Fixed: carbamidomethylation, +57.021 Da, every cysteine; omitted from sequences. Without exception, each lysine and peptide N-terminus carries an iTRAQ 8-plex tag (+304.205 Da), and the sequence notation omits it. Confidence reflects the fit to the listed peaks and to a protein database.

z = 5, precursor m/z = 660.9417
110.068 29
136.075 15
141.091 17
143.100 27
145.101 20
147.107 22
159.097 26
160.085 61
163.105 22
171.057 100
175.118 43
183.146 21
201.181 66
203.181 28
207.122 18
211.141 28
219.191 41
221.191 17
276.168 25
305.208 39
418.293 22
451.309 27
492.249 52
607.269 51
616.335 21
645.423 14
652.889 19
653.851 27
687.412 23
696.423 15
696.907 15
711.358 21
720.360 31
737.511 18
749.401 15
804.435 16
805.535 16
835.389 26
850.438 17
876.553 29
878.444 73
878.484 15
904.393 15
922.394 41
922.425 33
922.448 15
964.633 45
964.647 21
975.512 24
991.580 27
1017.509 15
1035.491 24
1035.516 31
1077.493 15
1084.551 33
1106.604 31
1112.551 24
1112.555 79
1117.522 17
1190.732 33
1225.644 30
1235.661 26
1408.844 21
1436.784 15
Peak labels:
175.118: y1
418.293: b1
653.851: y9++
711.358: y10++
749.401: b4
805.535: y4
876.553: y5
878.444: b5
975.512: b6
991.580: y6
1084.551: a7
1106.604: y7
1112.551: b7
1225.644: b8
1235.661: y8
Peptide matches:
- IEDSEPHIPLIDDTDAEDDAPTKR - secure
Mods: only the fixed ones
Formula: C127[13C]14H226N36[15N]2O52
Theoretical neutral mass: 3299.6619 Da
Error: +3.1 ppm
Share of listed intensity explained: 24%
Cleavages seen: 14 of 23
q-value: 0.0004
Protein match: Plasma membrane calcium-transporting ATPase 1 (Atp2b1, G5E829)
Neutral mass: 3299.672 Da
Order not shown by the fragments: E2-S4, P9-T14, P21-K23

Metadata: The specimen is from Mus musculus. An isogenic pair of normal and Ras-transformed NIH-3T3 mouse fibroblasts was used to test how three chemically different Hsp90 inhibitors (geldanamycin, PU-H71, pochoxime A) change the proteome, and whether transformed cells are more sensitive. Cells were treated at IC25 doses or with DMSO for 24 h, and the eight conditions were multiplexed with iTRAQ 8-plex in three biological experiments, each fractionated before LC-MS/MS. Cell pellets after 24 h inhibitor or DMSO treatment; tryptic digestion, iTRAQ 8-plex labelling, peptide fractionation, LC-MS/MS on TripleTOF 5600, quantification with ProteinPilot. Recorded for this sample: material: cultured fibroblast cells; time: 24 h treatment; medium: DMEM with 10% fetal bovine serum; mixed in run: normal NIH-3T3 and Ras-transformed NIH-3T3 cells treated with vehicle (DMSO), geldanamycin, PU-H71 or pochoxime A. The protein sample was treated with trypsin for digestion. The spectra were recorded on TripleTOF 5600.